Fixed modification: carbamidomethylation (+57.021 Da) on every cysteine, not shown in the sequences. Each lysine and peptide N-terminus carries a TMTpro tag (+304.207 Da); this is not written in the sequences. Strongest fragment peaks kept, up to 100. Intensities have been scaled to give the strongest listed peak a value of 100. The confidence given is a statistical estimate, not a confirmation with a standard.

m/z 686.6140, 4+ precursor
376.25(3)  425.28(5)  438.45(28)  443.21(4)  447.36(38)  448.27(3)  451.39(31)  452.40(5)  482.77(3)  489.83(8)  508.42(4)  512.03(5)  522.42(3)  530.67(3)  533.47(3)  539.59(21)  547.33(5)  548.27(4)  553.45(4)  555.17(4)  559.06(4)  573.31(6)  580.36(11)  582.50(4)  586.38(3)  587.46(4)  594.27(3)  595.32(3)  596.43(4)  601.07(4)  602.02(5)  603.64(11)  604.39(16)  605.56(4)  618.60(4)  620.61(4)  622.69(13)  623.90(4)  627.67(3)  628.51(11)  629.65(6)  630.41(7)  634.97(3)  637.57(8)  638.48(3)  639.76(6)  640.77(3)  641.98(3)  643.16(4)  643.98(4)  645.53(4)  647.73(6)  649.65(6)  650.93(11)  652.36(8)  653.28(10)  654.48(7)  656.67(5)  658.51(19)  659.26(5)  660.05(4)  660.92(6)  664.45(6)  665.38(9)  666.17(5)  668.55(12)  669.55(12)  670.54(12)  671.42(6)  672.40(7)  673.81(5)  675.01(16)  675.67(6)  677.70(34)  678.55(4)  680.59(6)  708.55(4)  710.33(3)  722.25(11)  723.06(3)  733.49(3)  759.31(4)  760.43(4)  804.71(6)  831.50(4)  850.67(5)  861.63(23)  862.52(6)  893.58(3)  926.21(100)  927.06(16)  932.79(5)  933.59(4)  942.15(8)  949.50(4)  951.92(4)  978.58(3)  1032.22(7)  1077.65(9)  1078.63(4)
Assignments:
* 447.36 = y5^2
* 451.39 = y1
* 452.40 = y1 13C
* 547.33 = b2
* 580.36 = y2
* 604.39 = b3
* 605.56 = b3 13C
* 622.69 = b9^2 or y14-H2O^3
* 628.51 = y14^3
* 677.70 = y9-H2O^2 or b10-H2O^2
* 733.49 = b4
* 861.63 = b13^2 or b5
* 926.21 = b14^2
What it could be: {"LEGEQPDGLEHVLEPDTEK": "very strong"}
Theoretical neutral mass: 2742.4209 Da
Precursor mass error: +2.2 ppm
Bonds covered: 7 of 18
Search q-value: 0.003
From protein: Pro-opiomelanocortin (Pomc, A6HAG4)
Precursor neutral mass: 2742.427 Da
Order not fixed by the main ion series: L1-E2, P6-E14, P15-T17

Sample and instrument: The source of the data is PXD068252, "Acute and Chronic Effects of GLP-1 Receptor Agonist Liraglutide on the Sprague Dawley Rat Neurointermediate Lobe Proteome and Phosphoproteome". The specimen is from Rattus norvegicus. Study of how the GLP-1 receptor agonist liraglutide changes the proteome and phosphoproteome of the rat neurointermediate lobe of the pituitary. Male and female rats received liraglutide or saline vehicle, either once (4 h) or daily for 14 days. Samples were TMT-labelled, pooled and fractionated. Proteolytic enzyme: trypsin. Instrument and fragmentation method: Orbitrap Fusion Lumos, CID. Fragment m/z values are accurate only to about 0.5.